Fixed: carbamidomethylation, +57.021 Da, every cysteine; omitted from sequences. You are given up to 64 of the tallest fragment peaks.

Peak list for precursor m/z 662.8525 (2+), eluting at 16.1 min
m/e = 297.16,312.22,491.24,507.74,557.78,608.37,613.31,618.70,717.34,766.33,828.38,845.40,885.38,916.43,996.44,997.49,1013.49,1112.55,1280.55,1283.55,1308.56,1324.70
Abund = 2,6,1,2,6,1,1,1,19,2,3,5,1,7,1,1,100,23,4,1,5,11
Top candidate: VLVPAQPEGGETK - confident, 99%
Modifications: none
Theoretical neutral mass: 1323.7034 Da
Mass error: -9.8 ppm
Backbone bonds with an ion: 6 of 12
Measured neutral mass: 1323.690 Da
Explained peaks: PAQ internal (297.16); b3 (312.22); y5 (491.24); b6 (608.37); y7 (717.34); y8-NH3 (828.38); y8 (845.40); y9 (916.43); y10 (1013.49); y11 (1112.55); precursor (1324.70)

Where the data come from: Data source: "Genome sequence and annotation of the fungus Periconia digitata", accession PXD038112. The specimen is from Periconia digitata. Sample conditions: strain: Y3 (CNCM I-4278); material: mycelium. Enzyme: trypsin. The instrument used was timsTOF Pro.